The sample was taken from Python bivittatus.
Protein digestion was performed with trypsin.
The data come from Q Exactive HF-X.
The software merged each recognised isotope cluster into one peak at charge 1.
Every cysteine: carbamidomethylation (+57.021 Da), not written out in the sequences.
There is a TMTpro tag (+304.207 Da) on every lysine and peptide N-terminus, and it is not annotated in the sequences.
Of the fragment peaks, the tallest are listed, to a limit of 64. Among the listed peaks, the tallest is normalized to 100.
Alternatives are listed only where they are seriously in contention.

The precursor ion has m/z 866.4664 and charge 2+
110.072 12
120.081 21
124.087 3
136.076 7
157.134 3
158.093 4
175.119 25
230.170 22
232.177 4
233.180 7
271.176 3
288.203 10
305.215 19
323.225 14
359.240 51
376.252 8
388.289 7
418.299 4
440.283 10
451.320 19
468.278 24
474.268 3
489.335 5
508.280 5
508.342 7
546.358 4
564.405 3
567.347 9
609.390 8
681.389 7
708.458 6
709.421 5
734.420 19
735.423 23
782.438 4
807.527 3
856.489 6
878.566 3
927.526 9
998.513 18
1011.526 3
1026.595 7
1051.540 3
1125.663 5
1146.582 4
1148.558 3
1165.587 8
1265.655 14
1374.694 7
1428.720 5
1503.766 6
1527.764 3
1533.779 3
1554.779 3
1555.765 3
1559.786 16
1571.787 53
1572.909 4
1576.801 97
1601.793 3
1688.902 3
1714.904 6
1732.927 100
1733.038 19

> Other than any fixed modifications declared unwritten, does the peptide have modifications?
The answer is no.

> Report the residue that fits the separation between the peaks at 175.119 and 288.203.
The two peaks differ by 113.084; this matches leucine or isoleucine (L/I), residue mass 113.084.

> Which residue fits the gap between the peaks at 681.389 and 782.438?
Subtraction gives 101.049, which matches the residue mass of threonine (T) (101.048).

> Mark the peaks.
* 175.12 = y1 +R
* 288.20 = y2 +I
* 359.24 = y3 +A
* 474.27 = y4 +D
* 734.42 = y6 +FL
* 1051.54 = y9 +TTD
* 1165.59 = y10 +N
* 468.28 = b1 +Y
* 567.35 = b2 +V
* 681.39 = b3 +N
* 782.44 = b4 +T
* 998.51 = b6 +TD
* 158.09 = y1-NH3
* 271.18 = y2-NH3
* 1148.56 = y10-NH3
* 440.28 = a1
* 120.08 = F immonium
* 136.08 = Y immonium
* 305.22 = cleaved tag

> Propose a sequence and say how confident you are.
YVNTTDFLDAIR
Estimated probability: 0.99

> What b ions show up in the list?
b1, b2, b3, b4 and b6.